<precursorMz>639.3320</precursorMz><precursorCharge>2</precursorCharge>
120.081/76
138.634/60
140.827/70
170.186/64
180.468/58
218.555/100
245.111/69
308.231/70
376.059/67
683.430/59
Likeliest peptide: IAGRYVLEMPE
Confidence: 0.60
Could also be: something unlisted (confidence 0.40)
Observed mass: 1276.649 Da
Ions assigned: 245.111 [y2]

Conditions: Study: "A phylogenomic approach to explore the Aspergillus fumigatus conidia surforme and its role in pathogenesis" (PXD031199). Recorded for this sample: material: conidial surface peptides (trypsin shaving); medium: potato dextrose agar. Proteolysis: trypsin. For these measurements the instrument was Q Exactive HF.